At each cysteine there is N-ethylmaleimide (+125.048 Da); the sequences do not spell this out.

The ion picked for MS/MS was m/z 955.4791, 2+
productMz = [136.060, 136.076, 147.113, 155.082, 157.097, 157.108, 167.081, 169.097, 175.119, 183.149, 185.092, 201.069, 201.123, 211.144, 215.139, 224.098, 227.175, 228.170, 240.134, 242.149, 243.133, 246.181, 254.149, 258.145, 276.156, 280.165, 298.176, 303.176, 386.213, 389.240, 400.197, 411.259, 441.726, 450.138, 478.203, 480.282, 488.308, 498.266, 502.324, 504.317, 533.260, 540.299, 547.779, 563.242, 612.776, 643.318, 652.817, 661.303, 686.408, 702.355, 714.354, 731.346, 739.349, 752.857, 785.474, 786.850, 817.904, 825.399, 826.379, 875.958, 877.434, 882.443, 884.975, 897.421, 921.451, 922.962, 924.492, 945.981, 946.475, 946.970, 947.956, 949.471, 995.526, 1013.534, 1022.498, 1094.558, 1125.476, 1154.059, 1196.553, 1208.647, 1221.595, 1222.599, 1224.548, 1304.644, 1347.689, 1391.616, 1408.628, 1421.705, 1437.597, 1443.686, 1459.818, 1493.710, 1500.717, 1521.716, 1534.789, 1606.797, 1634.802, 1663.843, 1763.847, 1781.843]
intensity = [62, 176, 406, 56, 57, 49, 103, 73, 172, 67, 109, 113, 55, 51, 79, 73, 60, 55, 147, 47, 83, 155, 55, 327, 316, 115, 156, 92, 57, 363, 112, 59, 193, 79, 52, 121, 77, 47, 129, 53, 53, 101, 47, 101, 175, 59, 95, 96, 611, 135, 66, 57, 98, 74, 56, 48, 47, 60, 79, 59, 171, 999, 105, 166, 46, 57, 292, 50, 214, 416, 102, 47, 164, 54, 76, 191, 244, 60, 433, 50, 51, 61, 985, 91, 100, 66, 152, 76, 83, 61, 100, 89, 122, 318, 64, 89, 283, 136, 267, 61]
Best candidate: RFSNYASACVPSLLEK
Confidence: very strong
Elemental formula: C85H132N22O26S
Calculated monoisotopic mass: 1908.9404 Da
Mass error: +1.7 ppm
Intensity explained: 58%
Neutral mass: 1908.944 Da
Assignments:
  136.076 imm(Y)
  147.113 y1
  157.097 internal-PS-CO
  167.081 internal-PS-H2O
  185.092 internal-PS
  201.123 internal-SL
  215.139 internal-LE-CO
  227.175 internal-LL
  243.133 internal-LE
  258.145 y2-H2O
  276.156 y2
  280.165 internal-PSL-H2O
  298.176 internal-PSL
  389.240 y3
  411.259 internal-PSLL
  498.266 y8-H2O²⁺
  502.324 y4
  540.299 internal-PSLLE
  563.242 b9²⁺
  612.776 b10²⁺
  661.303 b11²⁺
  686.408 y6
  739.349 b6
  785.474 y7
  817.904 b14²⁺
  826.379 b7
  877.434 y15²⁺
  897.421 b8
  946.475 precursor-H2O²⁺
  946.970 precursor-NH3²⁺
  995.526 y8-H2O
  1013.534 y8
  1125.476 b9
  1196.553 a10
  1224.548 b10
  1391.616 b12-NH3
  1408.628 b12
  1521.716 b13
  1606.797 a14
  1634.802 b14
  1763.847 b15

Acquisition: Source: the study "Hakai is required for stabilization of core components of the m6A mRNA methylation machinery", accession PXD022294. The analysed material came from Drosophila melanogaster. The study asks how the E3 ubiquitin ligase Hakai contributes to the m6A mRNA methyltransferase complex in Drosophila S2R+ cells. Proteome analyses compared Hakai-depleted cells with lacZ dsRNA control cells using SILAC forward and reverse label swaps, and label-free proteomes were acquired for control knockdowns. Sample conditions: strain: S2R+; material: cells; genotype: control knockdown (lacZ dsRNA). Proteins were subjected to digestion with trypsin. Data were collected with HCD fragmentation on Q Exactive Plus.